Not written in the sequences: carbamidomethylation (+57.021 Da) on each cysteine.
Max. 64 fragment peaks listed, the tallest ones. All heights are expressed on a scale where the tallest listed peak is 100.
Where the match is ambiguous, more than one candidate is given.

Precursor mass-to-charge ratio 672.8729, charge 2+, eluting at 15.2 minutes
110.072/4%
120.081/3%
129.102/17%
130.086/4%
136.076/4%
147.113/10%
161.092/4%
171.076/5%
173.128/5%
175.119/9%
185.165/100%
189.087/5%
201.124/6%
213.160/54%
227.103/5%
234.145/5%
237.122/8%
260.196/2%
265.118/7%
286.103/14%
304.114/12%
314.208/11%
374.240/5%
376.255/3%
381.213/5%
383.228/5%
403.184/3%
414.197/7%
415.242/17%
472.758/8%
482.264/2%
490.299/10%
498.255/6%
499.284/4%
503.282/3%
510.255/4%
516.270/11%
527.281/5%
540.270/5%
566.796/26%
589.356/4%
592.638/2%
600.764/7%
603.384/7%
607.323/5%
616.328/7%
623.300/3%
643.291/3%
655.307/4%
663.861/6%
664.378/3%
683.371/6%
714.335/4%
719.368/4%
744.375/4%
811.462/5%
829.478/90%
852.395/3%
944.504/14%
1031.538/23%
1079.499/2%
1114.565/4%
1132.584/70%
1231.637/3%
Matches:
1. LVTSDPEINTKK, probability 99%
Modifications: none; Formula: C58H101N15O21; Mass error: +1.2 ppm; Cleavages seen: 9 of 11; Protein match: Nuclear migration protein nudC (Nudc, O35685); Organism: Mus musculus; Order not shown by the fragments: P6-E7, T10-K11
Peak annotations: y1 at 147.113, y3 at 376.255, y4 at 490.299, y5 at 603.384, y7 at 829.478, y7^2 at 415.242, y8 at 944.504, y8^2 at 472.758, y9 at 1031.538, y10 at 1132.584, y10^2 at 566.796, y11^2 at 616.328, b2 at 213.160, b3 at 314.208, b5 at 516.270, y1-H2O at 129.102, y1-NH3 at 130.086, y7-H2O at 811.462, y10-H2O at 1114.565, y11-H2O^2 at 607.323, b4-H2O at 383.228, b5-H2O at 498.255, a2 at 185.165, parent-H2O^2 at 663.861, internal-TS-CO at 161.092, internal-TS-H2O at 171.076, internal-VT-CO at 173.128, internal-TS at 189.087, internal-VT at 201.124, internal-PE at 227.103, internal-TSD-H2O at 286.103, internal-TSD at 304.114, internal-VTSD at 403.184, internal-PEINTK at 683.371

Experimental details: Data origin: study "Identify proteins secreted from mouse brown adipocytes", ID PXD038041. The specimen is from Mus musculus. The study looked for proteins secreted by brown adipocytes that could drive browning of white fat. Serum-free conditioned medium from differentiated immortalized mouse brown adipocytes was concentrated and profiled by gel-based LC-MS/MS proteomics to catalogue secreted proteins. Experimental condition: strain: immortalized brown preadipocytes; material: conditioned medium of differentiated brown adipocytes; medium: serum-free medium, 24 h; extract: 3-kDa concentrated secreted proteins, in-gel tryptic digest. The proteins had been digested by trypsin. The instrument used was Q Exactive.